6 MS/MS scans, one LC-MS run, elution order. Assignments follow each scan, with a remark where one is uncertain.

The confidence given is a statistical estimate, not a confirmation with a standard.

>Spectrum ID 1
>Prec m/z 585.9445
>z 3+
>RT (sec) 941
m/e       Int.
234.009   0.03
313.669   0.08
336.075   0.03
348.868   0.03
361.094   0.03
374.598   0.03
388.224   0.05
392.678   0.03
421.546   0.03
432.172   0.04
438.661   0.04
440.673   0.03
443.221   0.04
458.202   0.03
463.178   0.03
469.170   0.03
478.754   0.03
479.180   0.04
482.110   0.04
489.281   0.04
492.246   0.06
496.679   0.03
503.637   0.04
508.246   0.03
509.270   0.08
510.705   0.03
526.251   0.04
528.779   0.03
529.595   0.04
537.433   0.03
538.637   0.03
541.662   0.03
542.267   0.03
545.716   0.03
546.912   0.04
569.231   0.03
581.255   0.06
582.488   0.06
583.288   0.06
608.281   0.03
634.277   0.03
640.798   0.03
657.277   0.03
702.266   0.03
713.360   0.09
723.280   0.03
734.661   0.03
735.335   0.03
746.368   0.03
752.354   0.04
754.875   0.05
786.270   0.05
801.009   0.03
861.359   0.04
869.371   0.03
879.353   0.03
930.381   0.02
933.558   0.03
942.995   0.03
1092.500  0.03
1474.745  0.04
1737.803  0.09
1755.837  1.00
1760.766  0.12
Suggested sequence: none found

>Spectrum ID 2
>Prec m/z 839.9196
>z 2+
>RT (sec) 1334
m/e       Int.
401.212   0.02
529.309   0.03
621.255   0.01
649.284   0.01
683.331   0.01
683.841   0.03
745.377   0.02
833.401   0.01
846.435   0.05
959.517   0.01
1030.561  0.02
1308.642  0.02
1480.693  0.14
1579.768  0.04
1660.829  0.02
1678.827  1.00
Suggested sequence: no peptide assigned
A peptide near this m/z would explain some peaks: VVNGYDAITTDKPER, 2+, precursor 839.41. Ions: y_3+ 401.21, y_4+ 529.31, y_7+ 846.44, y_8+ 959.52, y_11+ 1308.64

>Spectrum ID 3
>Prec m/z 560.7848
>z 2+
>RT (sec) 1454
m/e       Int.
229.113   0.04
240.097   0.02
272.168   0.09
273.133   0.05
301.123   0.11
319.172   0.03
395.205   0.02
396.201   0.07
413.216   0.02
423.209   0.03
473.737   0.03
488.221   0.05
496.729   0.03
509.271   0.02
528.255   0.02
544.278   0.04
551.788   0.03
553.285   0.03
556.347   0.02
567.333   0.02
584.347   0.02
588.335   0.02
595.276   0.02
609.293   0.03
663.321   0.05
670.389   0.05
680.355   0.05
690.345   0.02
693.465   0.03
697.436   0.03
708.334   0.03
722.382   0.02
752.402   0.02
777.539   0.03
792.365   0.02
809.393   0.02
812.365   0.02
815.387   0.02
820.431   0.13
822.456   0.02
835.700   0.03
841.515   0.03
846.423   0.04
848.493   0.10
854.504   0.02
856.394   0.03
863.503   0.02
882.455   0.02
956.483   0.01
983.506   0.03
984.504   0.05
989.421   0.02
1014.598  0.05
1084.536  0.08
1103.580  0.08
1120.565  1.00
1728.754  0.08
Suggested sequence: HYLFFHEK (moderate, 80%)
Assignments: parent+ 1120.57, y_6+ 820.43, b_3-H2O+ 396.20, a_2+ 273.13, b_6++ 423.21, parent-H2O++ 551.79, y_7+ 983.51, y_3+ 413.22, b_5-H2O+ 690.35, y_3-H2O+ 395.21

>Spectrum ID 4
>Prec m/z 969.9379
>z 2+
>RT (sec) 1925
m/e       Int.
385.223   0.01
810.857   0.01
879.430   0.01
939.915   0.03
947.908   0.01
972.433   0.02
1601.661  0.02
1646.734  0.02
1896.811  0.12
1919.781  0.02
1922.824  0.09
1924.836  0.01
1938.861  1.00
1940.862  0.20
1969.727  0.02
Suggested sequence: unknown

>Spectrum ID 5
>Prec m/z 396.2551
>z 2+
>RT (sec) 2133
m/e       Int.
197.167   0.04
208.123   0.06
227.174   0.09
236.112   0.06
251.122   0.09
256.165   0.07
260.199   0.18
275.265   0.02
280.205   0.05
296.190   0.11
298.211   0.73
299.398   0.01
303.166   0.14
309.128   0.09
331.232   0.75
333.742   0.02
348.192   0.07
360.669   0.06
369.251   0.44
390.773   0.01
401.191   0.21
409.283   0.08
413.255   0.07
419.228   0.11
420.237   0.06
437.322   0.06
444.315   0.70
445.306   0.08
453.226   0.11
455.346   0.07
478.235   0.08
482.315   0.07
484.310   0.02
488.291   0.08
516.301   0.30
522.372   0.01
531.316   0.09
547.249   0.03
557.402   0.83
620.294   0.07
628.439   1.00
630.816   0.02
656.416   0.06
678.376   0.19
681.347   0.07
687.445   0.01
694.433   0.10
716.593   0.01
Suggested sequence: YALIALK (moderate, 70%); or SFLIALK (very weak, 10%)
Assignments for the first candidate: y_6+ 628.44, y_5+ 557.40, y_3+ 331.23, internal-ALI 298.21, y_4+ 444.32, internal-ALIA 369.25, y_2+ 260.20, internal-LI 227.17, b_3+ 348.19

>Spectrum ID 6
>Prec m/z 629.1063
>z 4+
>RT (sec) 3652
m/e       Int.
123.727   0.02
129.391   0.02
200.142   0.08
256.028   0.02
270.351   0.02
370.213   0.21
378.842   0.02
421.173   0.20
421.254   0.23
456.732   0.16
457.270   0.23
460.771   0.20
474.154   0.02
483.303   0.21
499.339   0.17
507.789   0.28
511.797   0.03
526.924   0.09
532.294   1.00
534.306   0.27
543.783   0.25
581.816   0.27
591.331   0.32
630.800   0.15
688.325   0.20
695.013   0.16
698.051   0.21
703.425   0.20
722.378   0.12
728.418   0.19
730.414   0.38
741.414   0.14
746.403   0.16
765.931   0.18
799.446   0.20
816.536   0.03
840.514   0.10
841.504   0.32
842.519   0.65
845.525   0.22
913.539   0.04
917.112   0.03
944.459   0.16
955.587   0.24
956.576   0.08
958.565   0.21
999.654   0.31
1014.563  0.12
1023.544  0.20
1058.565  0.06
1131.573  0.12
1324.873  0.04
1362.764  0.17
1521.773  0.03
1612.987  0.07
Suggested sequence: none found

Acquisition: The material is from Flavobacterium johnsoniae. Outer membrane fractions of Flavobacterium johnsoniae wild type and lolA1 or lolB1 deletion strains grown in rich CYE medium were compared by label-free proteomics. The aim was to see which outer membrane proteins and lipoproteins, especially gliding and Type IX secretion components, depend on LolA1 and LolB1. Cleaved with trypsin. MS instrument: timsTOF Pro.